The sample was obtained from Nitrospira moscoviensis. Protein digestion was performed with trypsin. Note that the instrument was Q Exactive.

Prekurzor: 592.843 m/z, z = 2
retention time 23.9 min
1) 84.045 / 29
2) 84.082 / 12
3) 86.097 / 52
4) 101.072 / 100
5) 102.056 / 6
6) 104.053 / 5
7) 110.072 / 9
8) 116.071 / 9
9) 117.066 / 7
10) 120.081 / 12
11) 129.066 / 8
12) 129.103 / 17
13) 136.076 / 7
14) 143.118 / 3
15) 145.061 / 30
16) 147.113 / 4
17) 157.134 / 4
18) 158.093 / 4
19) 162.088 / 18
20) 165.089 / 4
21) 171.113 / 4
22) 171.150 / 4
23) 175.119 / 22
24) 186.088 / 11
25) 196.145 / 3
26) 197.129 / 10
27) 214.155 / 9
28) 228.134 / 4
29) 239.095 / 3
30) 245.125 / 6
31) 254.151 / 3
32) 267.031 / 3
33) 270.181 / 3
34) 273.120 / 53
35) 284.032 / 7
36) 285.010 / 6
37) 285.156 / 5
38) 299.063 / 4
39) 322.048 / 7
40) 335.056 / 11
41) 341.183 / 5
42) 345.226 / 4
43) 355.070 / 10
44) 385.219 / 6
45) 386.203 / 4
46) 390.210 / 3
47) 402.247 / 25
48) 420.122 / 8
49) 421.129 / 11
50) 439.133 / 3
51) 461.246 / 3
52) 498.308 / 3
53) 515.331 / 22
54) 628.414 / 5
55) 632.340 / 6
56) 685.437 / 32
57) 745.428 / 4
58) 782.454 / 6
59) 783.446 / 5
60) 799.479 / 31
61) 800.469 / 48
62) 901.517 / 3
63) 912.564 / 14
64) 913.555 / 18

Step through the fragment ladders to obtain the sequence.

For the precursor at m/z 592.843 in charge state 2+, the neutral mass is 1183.671 Da.

y ladder, starting at 19.018 for water plus a proton, read from the C-terminus:
y1 175.119: +156.101 = R
y3 345.226: +170.107 = a gap (could be A + V, or G + L/I, in either order)
y4 402.247: +57.021 = G
y5 515.331: +113.084 = L/I
y6 628.414: +113.083 = L/I
y7 685.437: +57.023 = G
y8 799.479: +114.042 = N
y9 912.564: +113.085 = L/I
Beyond the last y ion, up to the whole peptide (MH+): 272.11 = a gap (residues unknown)

Here is the b series, read from the N-terminus and starting from a proton (1.007):
b2 145.061: +144.054 = a gap (could be G + S, in either order)
b3 273.120: +128.059 = Q
b4 386.203: +113.083 = L/I

Partial sequence: <144.054>QLNGLLG<170.107>R. Leu and Ile weigh the same, so both are written L.

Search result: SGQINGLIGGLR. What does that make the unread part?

144.054: SG, 144.053 by calculation
170.107: GL, 170.106 by calculation
Calculated mass 1183.667 Da; observed 1183.671 Da.

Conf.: very high
Ions assigned:
m/z 84.045: immonium Q-NH3
m/z 86.097: immonium L/I
m/z 101.072: immonium Q
m/z 117.066: a2
m/z 143.118: int GL-CO
m/z 145.061: b2
m/z 158.093: y1-NH3
m/z 171.113: int GL
m/z 175.119: y1
m/z 186.088: int GQ
m/z 228.134: int IN
m/z 245.125: a3
m/z 273.120: b3
m/z 285.156: int ING
m/z 345.226: y3
m/z 385.219: y4-NH3
m/z 386.203: b4
m/z 402.247: y4
m/z 498.308: y5-NH3
m/z 515.331: y5
m/z 628.414: y6
m/z 685.437: y7
m/z 782.454: y8-NH3
m/z 799.479: y8
m/z 912.564: y9